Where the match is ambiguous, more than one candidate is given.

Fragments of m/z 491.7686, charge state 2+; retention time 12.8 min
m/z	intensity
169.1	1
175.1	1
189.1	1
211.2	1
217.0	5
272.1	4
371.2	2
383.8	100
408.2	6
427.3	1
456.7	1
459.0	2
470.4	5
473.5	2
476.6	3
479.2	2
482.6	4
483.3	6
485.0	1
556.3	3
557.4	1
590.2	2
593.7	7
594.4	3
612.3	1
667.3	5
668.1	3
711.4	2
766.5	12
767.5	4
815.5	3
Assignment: SEPINAVPR (99%)
Modifications: none | Share of listed intensity explained: 70% | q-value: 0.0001 | Taxon: Trypanosoma brucei | Stretches of unproven order: S1-E2, P3-I4, N5-A6
Matched peaks:
169.1	1	unassigned
175.1	1	y1
189.1	1	a2
211.2	1	unassigned
217.0	5	b2
272.1	4	y2
371.2	2	y3
383.8	100	y7^2
408.2	6	unassigned
427.3	1	unassigned
456.7	1	unassigned
459.0	2	unassigned
470.4	5	unassigned
473.5	2	unassigned
476.6	3	unassigned
479.2	2	unassigned
482.6	4	unassigned
483.3	6	unassigned
485.0	1	unassigned
556.3	3	y5
557.4	1	y5 isotope
590.2	2	unassigned
593.7	7	unassigned
594.4	3	unassigned
612.3	1	unassigned
667.3	5	unassigned
668.1	3	unassigned
711.4	2	b7
766.5	12	y7
767.5	4	y7 isotope
815.5	3	unassigned

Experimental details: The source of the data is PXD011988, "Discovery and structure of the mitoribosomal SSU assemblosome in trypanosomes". The sample derives from Trypanosoma brucei brucei TREU927. Recorded for this sample: strain: TREU927; material: affinity-purified mitoribosomal small subunit assembly intermediate. Digestion protease: trypsin. The mass spectrometer used for acquisition was LTQ Orbitrap Elite. Fragment tolerance: 0.5 m/z.